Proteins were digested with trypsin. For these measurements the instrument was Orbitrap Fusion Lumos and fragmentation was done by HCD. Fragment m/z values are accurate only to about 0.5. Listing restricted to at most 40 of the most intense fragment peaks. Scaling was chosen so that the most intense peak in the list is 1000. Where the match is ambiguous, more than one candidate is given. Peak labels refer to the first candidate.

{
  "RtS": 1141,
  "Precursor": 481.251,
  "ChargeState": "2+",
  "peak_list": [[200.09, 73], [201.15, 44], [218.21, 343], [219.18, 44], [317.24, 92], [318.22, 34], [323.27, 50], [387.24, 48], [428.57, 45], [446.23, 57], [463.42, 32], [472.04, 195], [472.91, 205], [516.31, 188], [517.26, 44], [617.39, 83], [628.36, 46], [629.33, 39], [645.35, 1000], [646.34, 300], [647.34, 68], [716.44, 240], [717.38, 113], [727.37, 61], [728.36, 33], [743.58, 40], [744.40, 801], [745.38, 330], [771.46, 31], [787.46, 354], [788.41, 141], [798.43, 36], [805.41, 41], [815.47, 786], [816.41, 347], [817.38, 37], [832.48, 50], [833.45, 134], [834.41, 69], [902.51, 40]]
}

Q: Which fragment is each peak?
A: y2 (218.21), y3 (317.24), y4 (446.23), y7 (805.41), b3 (387.24), b4 (516.31), b5 (645.35), b6 (744.40), b7 (815.47), y2-H2O (200.09), b5-NH3 (628.36), b6-NH3 (727.37), b7-NH3 (798.43), a5 (617.39), a6 (716.44), a7 or y7-H2O (787.46), precursor-H2O++ (472.04), b4 iso1 (517.26), b5 iso1 (646.34), b6-NH3 iso1 (728.36), b6 iso1 (745.38), b7 iso1 (816.41)

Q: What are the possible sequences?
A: {"RTEEEVAK": "99%"}